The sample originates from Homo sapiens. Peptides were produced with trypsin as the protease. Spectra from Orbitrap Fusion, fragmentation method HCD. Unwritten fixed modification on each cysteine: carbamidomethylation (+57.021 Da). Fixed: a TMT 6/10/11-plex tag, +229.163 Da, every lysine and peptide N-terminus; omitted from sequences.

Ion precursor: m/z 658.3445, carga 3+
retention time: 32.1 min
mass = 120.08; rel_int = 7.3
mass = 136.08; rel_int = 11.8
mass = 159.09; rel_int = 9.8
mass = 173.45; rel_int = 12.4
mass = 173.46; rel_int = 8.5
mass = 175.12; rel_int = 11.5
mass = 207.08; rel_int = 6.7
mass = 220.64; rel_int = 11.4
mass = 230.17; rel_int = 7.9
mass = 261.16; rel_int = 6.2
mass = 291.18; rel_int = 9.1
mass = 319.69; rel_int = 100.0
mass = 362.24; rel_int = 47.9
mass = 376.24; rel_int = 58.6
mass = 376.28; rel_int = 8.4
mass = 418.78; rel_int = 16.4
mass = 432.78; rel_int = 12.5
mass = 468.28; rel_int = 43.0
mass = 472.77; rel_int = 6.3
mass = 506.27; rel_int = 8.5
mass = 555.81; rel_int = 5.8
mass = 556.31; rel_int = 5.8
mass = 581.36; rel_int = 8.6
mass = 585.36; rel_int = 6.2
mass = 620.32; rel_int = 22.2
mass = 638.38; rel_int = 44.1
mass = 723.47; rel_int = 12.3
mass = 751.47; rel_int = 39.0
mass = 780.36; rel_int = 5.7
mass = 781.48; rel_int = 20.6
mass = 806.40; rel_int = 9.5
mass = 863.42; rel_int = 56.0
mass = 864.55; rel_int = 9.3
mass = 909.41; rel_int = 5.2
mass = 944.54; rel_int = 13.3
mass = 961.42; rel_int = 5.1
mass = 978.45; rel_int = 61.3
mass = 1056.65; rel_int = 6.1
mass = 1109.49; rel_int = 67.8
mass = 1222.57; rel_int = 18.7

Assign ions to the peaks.
175.12 y_1 | 506.27 y_4 | 620.32 y_5 | 806.40 y_6 | 863.42 y_7 | 978.45 y_8 | 1109.49 y_9 | 1222.57 y_10 | 468.28 b_2 | 581.36 b_3 | 291.18 b_3²⁺ | 638.38 b_4 | 319.69 b_4²⁺ | 751.47 b_5 | 376.24 b_5²⁺ | 864.55 b_6 | 432.78 b_6²⁺ | 555.81 b_8²⁺ | 961.42 y_8-NH3 | 723.47 a_5 | 159.09 imm W | 230.17 whole tag | 556.31 b_8²⁺ 13C

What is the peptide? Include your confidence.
{"THLGLIMDGWNSMIR": 0.90}

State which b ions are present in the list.
b2, b3, b4, b5, b6 and b8.

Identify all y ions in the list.
y1, y4, y5, y6, y7, y8, y9 and y10.

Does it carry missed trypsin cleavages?
None.